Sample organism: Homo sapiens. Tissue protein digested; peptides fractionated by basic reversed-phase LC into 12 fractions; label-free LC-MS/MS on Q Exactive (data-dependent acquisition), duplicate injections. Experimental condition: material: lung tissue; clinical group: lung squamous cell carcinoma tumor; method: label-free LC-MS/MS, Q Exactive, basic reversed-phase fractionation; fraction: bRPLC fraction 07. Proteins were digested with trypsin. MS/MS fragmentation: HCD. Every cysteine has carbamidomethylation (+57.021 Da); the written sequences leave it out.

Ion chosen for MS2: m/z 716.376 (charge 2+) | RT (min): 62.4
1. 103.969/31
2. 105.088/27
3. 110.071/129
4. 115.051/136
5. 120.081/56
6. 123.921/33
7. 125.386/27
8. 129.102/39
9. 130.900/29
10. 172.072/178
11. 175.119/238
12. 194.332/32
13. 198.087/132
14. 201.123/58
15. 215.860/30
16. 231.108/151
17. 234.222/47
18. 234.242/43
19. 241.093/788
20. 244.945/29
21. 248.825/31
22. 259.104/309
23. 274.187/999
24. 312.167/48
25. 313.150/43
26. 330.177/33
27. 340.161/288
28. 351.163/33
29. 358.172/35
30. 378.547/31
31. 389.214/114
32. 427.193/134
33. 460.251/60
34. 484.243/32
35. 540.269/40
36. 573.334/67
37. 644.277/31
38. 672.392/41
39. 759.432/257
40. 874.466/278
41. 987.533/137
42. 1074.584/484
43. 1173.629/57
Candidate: (carb)-AGSVSLDSVLADVR (0.99)
Calculated monoisotopic mass: 1430.7365 Da | Explained intensity: 84% | Bond coverage: 13 of 13 | Observed mass: 1430.737 Da | Residues the ladder does not order: none
Matched peaks: 115.05 [b1], 172.07 [b2], 175.12 [y1], 201.12 [SL internal], 231.11 [a3], 241.09 [b3-H2O], 259.10 [b3], 274.19 [y2], 330.18 [a4], 340.16 [b4-H2O], 358.17 [b4], 389.21 [y3], 427.19 [b5-H2O], 460.25 [y4], 540.27 [b6-H2O], 573.33 [y5], 672.39 [y6], 759.43 [y7], 874.47 [y8], 987.53 [y9], 1074.58 [y10], 1173.63 [y11]